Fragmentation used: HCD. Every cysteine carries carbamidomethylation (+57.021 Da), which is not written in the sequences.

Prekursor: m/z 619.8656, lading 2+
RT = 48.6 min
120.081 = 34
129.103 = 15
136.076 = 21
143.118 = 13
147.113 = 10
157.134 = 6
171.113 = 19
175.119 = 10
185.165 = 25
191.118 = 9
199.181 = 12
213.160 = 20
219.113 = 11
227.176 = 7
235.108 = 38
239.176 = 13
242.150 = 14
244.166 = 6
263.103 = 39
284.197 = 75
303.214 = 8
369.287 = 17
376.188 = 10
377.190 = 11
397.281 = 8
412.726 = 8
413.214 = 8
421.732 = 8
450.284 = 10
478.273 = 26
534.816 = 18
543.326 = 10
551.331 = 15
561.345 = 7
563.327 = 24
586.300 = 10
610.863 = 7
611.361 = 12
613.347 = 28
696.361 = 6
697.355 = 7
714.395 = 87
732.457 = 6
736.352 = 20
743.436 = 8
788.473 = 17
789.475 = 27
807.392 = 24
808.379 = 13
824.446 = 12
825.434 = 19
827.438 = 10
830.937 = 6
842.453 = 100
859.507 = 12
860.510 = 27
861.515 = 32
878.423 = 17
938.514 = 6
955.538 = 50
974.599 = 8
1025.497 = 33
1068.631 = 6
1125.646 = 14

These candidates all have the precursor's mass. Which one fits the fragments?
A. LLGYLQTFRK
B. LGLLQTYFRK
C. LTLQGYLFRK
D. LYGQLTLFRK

It's B: LGLLQTYFRK.

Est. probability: 0.99
Fragment ions: 120.081 -> imm. F | 129.103 -> y(1)-H2O | 136.076 -> imm. Y | 143.118 -> a(2) | 147.113 -> y(1) | 171.113 -> b(2) | 199.181 -> internal LL-CO | 227.176 -> internal LL | 242.150 -> internal LQ | 284.197 -> b(3) | 303.214 -> y(2) | 369.287 -> a(4) | 397.281 -> b(4) | 412.726 -> y(6)-H2O^2 | 413.214 -> y(6)-NH3^2 | 421.732 -> y(6)^2 | 450.284 -> y(3) | 478.273 -> y(7)^2 | 534.816 -> y(8)^2 | 563.327 -> y(9)^2 | 610.863 -> p-H2O^2 | 613.347 -> y(4) | 714.395 -> y(5) | 824.446 -> y(6)-H2O | 825.434 -> y(6)-NH3 | 842.453 -> y(6) | 938.514 -> y(7)-NH3 | 955.538 -> y(7) | 1068.631 -> y(8) | 1125.646 -> y(9)